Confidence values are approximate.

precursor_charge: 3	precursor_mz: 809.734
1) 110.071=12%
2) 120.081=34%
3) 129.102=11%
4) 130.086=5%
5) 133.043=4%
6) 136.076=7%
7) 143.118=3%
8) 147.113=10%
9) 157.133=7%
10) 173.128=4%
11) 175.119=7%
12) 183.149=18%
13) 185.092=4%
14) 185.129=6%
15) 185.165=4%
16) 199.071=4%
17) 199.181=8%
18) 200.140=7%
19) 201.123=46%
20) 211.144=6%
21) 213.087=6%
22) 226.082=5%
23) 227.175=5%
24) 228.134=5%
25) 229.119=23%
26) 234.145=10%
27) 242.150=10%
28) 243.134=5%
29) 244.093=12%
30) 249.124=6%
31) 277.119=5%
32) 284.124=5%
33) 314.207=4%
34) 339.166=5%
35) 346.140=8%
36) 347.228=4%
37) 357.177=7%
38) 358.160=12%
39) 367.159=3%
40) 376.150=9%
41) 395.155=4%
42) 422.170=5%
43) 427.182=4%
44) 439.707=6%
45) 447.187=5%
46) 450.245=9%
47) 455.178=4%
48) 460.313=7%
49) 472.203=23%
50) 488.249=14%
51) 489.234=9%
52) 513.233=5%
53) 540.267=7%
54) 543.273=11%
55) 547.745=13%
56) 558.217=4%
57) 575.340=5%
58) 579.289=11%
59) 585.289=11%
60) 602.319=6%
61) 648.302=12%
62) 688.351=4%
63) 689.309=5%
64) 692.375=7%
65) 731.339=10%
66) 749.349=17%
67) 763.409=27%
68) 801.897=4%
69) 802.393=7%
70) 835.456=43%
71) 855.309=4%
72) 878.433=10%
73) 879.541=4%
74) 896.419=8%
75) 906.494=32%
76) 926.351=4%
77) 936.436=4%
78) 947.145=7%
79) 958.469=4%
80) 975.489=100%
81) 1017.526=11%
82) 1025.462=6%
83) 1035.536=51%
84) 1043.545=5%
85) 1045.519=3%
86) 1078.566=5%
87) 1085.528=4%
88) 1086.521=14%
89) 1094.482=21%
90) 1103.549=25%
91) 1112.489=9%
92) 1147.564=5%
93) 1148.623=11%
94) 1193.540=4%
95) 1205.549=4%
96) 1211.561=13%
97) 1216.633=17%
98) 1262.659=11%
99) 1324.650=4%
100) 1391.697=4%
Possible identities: {"KM(+15.99)GDTVTFESVIQPDALEFQR": 0.99}
PTMs: oxidation on M2
Formula: C106H167N27O36S
Calculated mass: 2426.1788 Da
Share of listed intensity explained: 41%
Source protein: PceT protein (pceT, Q6EXA6)
Protein positions: 97-117
Species: Dehalobacter restrictus
Neutral mass: 2426.180 Da
Stretches of unproven order: K1-V6, F19-Q20
Explained peaks: 120.081 immonium F, 175.119 y1, 284.124 int PDA, 439.707 b8-H2O 2+, 450.245 y3, 488.249 y8 2+, 513.233 b9 2+, 543.273 y9-H2O 2+, 547.745 b10-H2O 2+, 579.289 y4, 648.302 b6, 692.375 y5, 731.339 b7-H2O, 749.349 b7, 763.409 y6, 878.433 y7, 896.419 b8, 958.469 y8-NH3, 975.489 y8, 1025.462 b9, 1085.528 y9-H2O, 1086.521 y9-NH3, 1094.482 b10-H2O, 1103.549 y9, 1112.489 b10, 1147.564 b11-CH4SO, 1193.540 b11-H2O, 1211.561 b11, 1216.633 y10, 1324.650 b12
Further peaks fit a co-eluting peptide: DIENIEAPYDLISK (2+), giving 147.113 y1, 229.119 b2, 234.145 y2, 347.228 y3, 358.160 b3, 460.313 y4, 472.203 b4, 575.340 y5, 585.289 b5, 835.456 y7, 906.494 y8, 1035.536 y9, 1148.623 y10, 1262.659 y11, 1391.697 y12

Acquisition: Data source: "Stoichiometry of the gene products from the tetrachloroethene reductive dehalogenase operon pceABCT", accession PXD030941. The specimen is from Dehalobacter restrictus. The digesting enzyme was trypsin. The measurements used Orbitrap Exploris 480 as the mass spectrometer and HCD for fragmentation.